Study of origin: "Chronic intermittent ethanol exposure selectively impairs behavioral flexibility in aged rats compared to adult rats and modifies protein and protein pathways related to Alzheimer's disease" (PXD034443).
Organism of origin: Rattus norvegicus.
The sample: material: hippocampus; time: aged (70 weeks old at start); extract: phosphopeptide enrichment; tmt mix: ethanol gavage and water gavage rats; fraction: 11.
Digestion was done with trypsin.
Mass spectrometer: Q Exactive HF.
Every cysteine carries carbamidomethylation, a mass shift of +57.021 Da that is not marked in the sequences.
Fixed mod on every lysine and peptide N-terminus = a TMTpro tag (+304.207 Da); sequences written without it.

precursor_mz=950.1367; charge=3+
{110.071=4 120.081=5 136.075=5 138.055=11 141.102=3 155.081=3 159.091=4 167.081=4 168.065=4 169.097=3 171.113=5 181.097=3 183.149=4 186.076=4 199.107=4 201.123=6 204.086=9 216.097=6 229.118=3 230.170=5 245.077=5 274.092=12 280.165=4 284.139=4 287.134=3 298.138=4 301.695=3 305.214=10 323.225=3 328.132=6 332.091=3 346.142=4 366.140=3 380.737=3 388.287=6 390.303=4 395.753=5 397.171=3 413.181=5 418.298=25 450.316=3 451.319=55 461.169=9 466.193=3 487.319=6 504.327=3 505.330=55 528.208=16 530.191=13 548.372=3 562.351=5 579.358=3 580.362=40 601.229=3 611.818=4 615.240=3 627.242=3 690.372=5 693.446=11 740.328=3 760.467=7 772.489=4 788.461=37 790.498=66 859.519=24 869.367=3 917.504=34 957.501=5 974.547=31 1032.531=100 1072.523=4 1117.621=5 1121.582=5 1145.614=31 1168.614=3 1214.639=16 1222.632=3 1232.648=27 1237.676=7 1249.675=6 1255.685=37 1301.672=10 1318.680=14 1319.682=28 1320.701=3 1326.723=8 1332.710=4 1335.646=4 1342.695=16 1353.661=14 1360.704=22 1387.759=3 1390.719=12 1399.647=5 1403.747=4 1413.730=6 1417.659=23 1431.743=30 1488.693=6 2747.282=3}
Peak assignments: {"b6": 1032.531, "y4": 790.498, "b2": 505.330, "y1": 451.319, "y2": 580.362, "b4": 788.461, "b5": 917.504, "y6-H3PO4": 974.547, "b7": 1145.614, "b10": 1431.743, "y9-H3PO4": 1319.682, "b8": 1232.648, "b1": 418.298, "y5-H3PO4": 859.519, "y9": 1417.659, "b9": 1360.704, "b9-H2O": 1342.695, "b8-H2O": 1214.639, "internal-PWED": 528.208, "y9-CH4SO": 1353.661, "y10-H3PO4": 1390.719, "y3": 693.446, "cleaved tag": 305.214, "internal-PTM(ox)D": 461.169, "a4": 760.467, "internal-SQ": 216.097, "b10-H2O": 1413.730, "b2-H2O": 487.319, "internal-LS": 201.123, "internal-PTM(ox)-H2O": 328.132, "y10": 1488.693, "internal-PWE": 413.181, "a7": 1117.621, "internal-ED": 245.077, "y2-H2O": 562.351, "y5": 957.501, "y7-H3PO4": 1121.582, "y4++": 395.753, "y9-H2O": 1399.647, "internal-PT-CO": 171.113, "a9": 1332.710, "internal-PW": 284.139, "internal-PT": 199.107, "imm W": 159.091, "y4-H2O": 772.489, "y8-H3PO4++": 611.818, "y6": 1072.523, "internal-PTM(ox)": 346.142, "a10": 1403.747, "a1": 390.303, "internal-SQA": 287.134, "internal-AP-CO": 141.102, "internal-DL": 229.118, "y8-H3PO4": 1222.632, "internal-AP": 169.097, "internal-PT-H2O": 181.097}
ID: LSPWEDLSQAPTM(ox)DS(ph)PLEK (prob. 0.99)
Modifications: oxidation on M13 and phosphorylation on S15 | Calculated mass: 2847.3899 Da | Error: -0.6 ppm | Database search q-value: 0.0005 | Protein match: Phospholipid phosphatase-related protein type 2 (Plppr2, Q6W5G4) | Protein's organism: Rattus norvegicus